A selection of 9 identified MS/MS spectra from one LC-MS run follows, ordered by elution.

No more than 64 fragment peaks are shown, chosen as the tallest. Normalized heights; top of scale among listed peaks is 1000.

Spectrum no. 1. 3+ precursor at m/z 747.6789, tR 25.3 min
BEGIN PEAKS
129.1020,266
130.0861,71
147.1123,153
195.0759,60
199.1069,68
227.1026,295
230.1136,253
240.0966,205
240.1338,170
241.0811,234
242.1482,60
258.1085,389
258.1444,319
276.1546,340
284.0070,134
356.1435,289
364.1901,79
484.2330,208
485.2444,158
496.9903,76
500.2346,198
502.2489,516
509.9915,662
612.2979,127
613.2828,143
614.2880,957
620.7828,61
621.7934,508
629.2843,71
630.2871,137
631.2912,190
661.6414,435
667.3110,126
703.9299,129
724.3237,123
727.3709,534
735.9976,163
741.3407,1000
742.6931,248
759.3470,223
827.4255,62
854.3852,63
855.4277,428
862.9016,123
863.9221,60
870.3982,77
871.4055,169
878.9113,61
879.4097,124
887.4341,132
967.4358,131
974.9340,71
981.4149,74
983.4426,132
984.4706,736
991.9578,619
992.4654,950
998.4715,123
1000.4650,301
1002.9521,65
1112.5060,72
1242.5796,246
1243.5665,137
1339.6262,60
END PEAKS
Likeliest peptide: QEPEEKQEPEEKQEPEEK isolated at M+1
Confidence: probable, 90%
Mods: none
Residues the ladder does not order: Q1-E2, P3-E4, E5-K6, Q7-E8, P9-K12, P15-E16
Fragment matches: 147.1123: y1 +K | 276.1546: y2 +E | 502.2489: y4 +PE | 631.2912: y5 +E | 759.3470: y6 +Q | 1242.5796: y10 | 621.7934: y10++ | 878.9113: y14++ | 991.9578: y16++ +PE | 661.6414: y16+++ | 258.1085: b2 +QE | 741.3407: b6 | 129.1020: y1-H2O | 130.0861: y1-NH3 | 258.1444: y2-H2O | 484.2330: y4-H2O | 613.2828: y5-H2O | 998.4715: y8-H2O | 500.2346: y8-NH3++ | 870.3982: y14-NH3++ | 983.4426: y16-NH3++ | 240.0966: b2-H2O | 241.0811: b2-NH3 | 981.4149: b8-NH3 | 230.1136: a2 | 199.1069: internal EP-CO | 227.1026: internal EP | 356.1435: internal EPE | 612.2979: internal PEEKQ | 614.2880: y5-H2O isotope | 879.4097: y14++ isotope | 992.4654: y16++ isotope

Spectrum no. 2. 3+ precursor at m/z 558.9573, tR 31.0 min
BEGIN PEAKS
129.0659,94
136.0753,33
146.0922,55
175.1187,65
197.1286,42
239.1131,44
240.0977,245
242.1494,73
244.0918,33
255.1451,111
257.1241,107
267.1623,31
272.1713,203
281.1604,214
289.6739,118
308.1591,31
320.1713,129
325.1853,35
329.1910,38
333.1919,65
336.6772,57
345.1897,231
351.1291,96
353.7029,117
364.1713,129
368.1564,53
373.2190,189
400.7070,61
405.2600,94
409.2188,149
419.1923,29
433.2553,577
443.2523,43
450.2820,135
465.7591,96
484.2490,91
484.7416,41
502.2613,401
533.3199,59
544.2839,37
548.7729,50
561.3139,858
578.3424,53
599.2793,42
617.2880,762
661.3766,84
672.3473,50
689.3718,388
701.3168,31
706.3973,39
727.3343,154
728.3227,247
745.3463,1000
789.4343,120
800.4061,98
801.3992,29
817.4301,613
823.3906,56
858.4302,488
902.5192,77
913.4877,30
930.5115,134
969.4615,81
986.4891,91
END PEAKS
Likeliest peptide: RYLQQQLQDETPR
Confidence: secure, 99%
Mods: none
Residues the ladder does not order: R1-Y2
Fragment matches: 175.1187: y1 +R | 272.1713: y2 +P | 373.2190: y3 +T | 502.2613: y4 +E | 617.2880: y5 +D | 745.3463: y6 +Q | 858.4302: y7 +L | 986.4891: y8 +Q | 320.1713: b2 +RY | 433.2553: b3 +L | 561.3139: b4 +Q | 281.1604: b4++ | 689.3718: b5 +Q | 345.1897: b5++ | 817.4301: b6 +Q | 409.2188: b6++ | 930.5115: b7 +L | 465.7591: b7++ | 255.1451: y2-NH3 | 484.2490: y4-H2O | 599.2793: y5-H2O | 727.3343: y6-H2O | 728.3227: y6-NH3 | 364.1713: y6-H2O++ | 969.4615: y8-NH3 | 484.7416: y8-H2O++ | 548.7729: y9-H2O++ | 544.2839: b4-NH3 | 672.3473: b5-NH3 | 336.6772: b5-NH3++ | 800.4061: b6-NH3 | 400.7070: b6-NH3++ | 913.4877: b7-NH3 | 405.2600: a3 | 533.3199: a4 | 661.3766: a5 | 789.4343: a6 | 902.5192: a7 | 242.1494: internal LQ | 244.0918: internal QD | 257.1241: internal QQ | 136.0753: immonium Y

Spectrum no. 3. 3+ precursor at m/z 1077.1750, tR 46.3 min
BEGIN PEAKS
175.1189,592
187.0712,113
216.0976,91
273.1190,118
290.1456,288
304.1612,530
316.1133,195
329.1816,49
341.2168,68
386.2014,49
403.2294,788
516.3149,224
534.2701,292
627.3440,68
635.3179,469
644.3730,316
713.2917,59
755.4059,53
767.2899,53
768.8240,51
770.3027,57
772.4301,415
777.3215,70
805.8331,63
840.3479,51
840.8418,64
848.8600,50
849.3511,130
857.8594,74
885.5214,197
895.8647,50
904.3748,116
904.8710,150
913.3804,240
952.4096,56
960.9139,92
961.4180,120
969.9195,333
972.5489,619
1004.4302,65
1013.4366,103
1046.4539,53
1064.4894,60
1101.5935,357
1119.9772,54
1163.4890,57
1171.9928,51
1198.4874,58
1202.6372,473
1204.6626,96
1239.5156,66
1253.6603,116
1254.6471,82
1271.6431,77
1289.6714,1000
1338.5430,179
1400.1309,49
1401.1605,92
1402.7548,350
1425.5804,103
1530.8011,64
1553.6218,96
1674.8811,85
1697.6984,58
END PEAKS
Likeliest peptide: [Acetyl]-RSHQGNC[Carbamidomethyl]ARC[Carbamidomethyl]ASQGSQLSTESLQQLLDR
Confidence: secure, 99%
Mods: acetylation on the N-terminus, carbamidomethylation on C7 and carbamidomethylation on C10
Residues the ladder does not order: R1-Q13, G14-S15
Fragment matches: 175.1189: y1 +R | 290.1456: y2 +D | 403.2294: y3 +L | 516.3149: y4 +L | 644.3730: y5 +Q | 772.4301: y6 +Q | 885.5214: y7 +L | 972.5489: y8 +S | 1101.5935: y9 +E | 1202.6372: y10 +T | 1289.6714: y11 +S | 1402.7548: y12 +L | 1530.8011: y13 +Q | 1674.8811: y15 +GS | 273.1190: y2-NH3 | 386.2014: y3-NH3 | 627.3440: y5-NH3 | 755.4059: y6-NH3 | 216.0976: internal SQ | 329.1816: internal SQL

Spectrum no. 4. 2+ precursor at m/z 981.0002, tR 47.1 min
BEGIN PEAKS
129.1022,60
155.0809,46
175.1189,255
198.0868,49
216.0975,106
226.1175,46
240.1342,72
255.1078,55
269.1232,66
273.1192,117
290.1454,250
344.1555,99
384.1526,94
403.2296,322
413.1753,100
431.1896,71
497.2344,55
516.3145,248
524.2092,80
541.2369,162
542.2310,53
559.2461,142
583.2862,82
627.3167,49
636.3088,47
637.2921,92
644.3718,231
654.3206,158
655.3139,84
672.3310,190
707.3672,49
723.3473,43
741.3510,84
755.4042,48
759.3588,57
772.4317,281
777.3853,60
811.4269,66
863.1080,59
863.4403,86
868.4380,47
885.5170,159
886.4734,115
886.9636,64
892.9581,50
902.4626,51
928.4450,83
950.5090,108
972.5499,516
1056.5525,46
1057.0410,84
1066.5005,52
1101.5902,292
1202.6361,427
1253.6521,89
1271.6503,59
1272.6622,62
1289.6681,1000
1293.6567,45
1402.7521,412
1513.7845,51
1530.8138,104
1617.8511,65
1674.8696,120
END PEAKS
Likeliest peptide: ASQGSQLSTESLQQLLDR
Confidence: secure, 99%
Mods: none
Residues the ladder does not order: A1-Q3
Fragment matches: 175.1189: y1 +R | 290.1454: y2 +D | 403.2296: y3 +L | 516.3145: y4 +L | 644.3718: y5 +Q | 772.4317: y6 +Q | 885.5170: y7 +L | 972.5499: y8 +S | 1101.5902: y9 +E | 1202.6361: y10 +T | 1289.6681: y11 +S | 1402.7521: y12 +L | 1530.8138: y13 +Q | 1617.8511: y14 +S | 1674.8696: y15 +G | 344.1555: b4 | 431.1896: b5 +S | 559.2461: b6 +Q | 672.3310: b7 +L | 759.3588: b8 +S | 273.1192: y2-NH3 | 755.4042: y6-NH3 | 1271.6503: y11-H2O | 1513.7845: y13-NH3 | 892.9581: y16-H2O++ | 269.1232: b3-H2O | 413.1753: b5-H2O | 541.2369: b6-H2O | 654.3206: b7-H2O | 741.3510: b8-H2O | 198.0868: internal SQ-H2O | 216.0975: internal SQ | 1272.6622: y11-H2O isotope

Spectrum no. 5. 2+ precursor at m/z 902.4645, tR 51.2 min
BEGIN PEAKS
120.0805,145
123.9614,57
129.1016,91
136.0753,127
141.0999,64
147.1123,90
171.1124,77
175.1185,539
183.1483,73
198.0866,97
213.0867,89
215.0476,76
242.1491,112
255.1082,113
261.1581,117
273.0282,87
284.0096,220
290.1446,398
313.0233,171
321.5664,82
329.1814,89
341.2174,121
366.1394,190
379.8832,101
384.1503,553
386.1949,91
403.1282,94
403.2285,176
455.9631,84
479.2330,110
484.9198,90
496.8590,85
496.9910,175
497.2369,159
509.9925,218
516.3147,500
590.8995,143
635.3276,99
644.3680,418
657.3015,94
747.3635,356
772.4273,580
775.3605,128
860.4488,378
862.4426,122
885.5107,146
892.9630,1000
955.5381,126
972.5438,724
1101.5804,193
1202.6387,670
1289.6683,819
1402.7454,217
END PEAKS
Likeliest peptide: QGSQLSTESLQQLLDR isolated at M+1
Confidence: probable, 85%
Mods: none
Residues the ladder does not order: Q1-Q4
Fragment matches: 175.1185: y1 +R | 290.1446: y2 +D | 403.2285: y3 +L | 516.3147: y4 +L | 644.3680: y5 +Q | 772.4273: y6 +Q | 885.5107: y7 +L | 972.5438: y8 +S | 1101.5804: y9 +E | 1202.6387: y10 +T | 1289.6683: y11 +S | 1402.7454: y12 +L | 255.1082: b3-H2O | 384.1503: b4-NH3 | 497.2369: b5-NH3 | 892.9630: precursor-H2O++ | 242.1491: internal QL | 329.1814: internal SQL

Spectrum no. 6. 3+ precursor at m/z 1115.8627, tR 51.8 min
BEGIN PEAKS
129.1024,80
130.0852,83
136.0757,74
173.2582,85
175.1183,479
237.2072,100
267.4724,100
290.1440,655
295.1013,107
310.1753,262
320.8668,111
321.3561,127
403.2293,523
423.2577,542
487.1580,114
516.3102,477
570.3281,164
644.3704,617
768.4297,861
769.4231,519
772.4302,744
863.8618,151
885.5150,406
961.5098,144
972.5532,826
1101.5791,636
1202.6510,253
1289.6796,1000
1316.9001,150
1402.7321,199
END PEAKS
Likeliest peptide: [Carbamyl]-DRSHQGNC[Carbamidomethyl]ARC[Carbamidomethyl]ASQGSQLSTESLQQLLDR
Confidence: probable, 90%
Mods: carbamylation on the N-terminus, carbamidomethylation on C8 and carbamidomethylation on C11
Residues the ladder does not order: D1-Q17
Fragment matches: 175.1183: y1 +R | 290.1440: y2 +D | 403.2293: y3 +L | 516.3102: y4 +L | 644.3704: y5 +Q | 772.4302: y6 +Q | 885.5150: y7 +L | 972.5532: y8 +S | 1101.5791: y9 +E | 1202.6510: y10 +T | 1289.6796: y11 +S | 1402.7321: y12 +L

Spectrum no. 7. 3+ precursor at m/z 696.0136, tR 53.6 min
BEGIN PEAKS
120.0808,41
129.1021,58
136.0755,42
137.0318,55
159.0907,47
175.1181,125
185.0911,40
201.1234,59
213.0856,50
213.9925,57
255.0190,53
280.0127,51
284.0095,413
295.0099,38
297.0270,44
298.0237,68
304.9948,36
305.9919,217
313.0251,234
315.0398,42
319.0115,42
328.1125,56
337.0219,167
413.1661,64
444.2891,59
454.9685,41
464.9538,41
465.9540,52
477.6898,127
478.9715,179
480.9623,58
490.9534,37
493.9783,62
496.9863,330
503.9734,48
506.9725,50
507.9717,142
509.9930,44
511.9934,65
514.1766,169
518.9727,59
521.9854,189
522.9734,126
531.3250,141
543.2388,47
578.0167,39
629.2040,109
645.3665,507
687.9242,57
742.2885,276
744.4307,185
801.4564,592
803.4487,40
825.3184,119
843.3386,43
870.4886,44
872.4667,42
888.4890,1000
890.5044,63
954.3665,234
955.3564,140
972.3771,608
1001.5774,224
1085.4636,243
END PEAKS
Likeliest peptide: DPDDADITEILSGVNSGLVR
Confidence: secure, 98%
Mods: none
Residues the ladder does not order: D1-P2, D4-A5, G17-V19
Fragment matches: 175.1181: y1 +R | 444.2891: y4 +GLV | 531.3250: y5 +S | 645.3665: y6 +N | 744.4307: y7 +V | 801.4564: y8 +G | 888.4890: y9 +S | 1001.5774: y10 +L | 213.0856: b2 +DP | 328.1125: b3 +D | 514.1766: b5 +DA | 629.2040: b6 +D | 742.2885: b7 +I | 843.3386: b8 +T | 972.3771: b9 +E | 1085.4636: b10 +I | 870.4886: y9-H2O | 825.3184: b8-H2O | 954.3665: b9-H2O | 185.0911: a2 | 201.1234: internal LS

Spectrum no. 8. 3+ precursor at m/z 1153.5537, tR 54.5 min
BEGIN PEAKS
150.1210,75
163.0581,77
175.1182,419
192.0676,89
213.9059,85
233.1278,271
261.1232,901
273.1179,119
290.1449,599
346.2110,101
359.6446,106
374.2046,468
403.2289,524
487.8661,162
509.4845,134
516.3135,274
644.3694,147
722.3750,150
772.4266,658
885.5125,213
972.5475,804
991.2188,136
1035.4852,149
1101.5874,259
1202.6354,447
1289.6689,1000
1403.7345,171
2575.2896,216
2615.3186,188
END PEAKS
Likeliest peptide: [Carbamyl]-LDRSHQGNC[Carbamidomethyl]ARC[Carbamidomethyl]ASQGSQLSTESLQQLLDR
Confidence: probable, 90%
Mods: carbamylation on the N-terminus, carbamidomethylation on C9 and carbamidomethylation on C12
Residues the ladder does not order: L1-L19
Fragment matches: 175.1182: y1 +R | 290.1449: y2 +D | 403.2289: y3 +L | 516.3135: y4 +L | 644.3694: y5 +Q | 772.4266: y6 +Q | 885.5125: y7 +L | 972.5475: y8 +S | 1101.5874: y9 +E | 1202.6354: y10 +T | 1289.6689: y11 +S | 273.1179: y2-NH3

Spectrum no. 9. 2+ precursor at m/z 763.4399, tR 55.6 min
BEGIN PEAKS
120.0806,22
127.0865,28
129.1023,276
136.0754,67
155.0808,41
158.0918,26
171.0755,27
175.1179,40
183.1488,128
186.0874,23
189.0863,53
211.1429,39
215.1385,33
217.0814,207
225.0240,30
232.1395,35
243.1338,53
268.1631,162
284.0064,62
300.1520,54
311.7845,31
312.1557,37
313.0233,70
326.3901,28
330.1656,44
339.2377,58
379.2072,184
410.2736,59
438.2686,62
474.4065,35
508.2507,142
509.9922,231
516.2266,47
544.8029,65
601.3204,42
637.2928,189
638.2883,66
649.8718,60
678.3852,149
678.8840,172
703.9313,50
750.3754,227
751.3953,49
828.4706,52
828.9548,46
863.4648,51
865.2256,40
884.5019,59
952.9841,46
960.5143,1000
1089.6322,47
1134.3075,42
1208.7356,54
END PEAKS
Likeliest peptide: GLGPLKPILEEFGR
Confidence: secure, 99%
Mods: none
Residues the ladder does not order: G1-L2, P4-L5
Fragment matches: 175.1179: y1 +R | 232.1395: y2 +G | 379.2072: y3 +F | 508.2507: y4 +E | 637.2928: y5 +E | 750.3754: y6 +L | 863.4648: y7 +I | 960.5143: y8 +P | 544.8029: y9++ +K | 649.8718: y11++ +PL | 678.3852: y12++ +G | 438.2686: b5 | 158.0918: y1-NH3 | 410.2736: a5 | 127.0865: internal GP-CO | 155.0808: internal GP | 183.1488: internal PL-CO | 211.1429: internal PL | 215.1385: internal LE-CO | 243.1338: internal LE | 268.1631: internal LGP | 339.2377: internal PLK | 120.0806: immonium F | 678.8840: y12++ isotope

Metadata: Origin (species): Homo sapiens. Fragmented using HCD.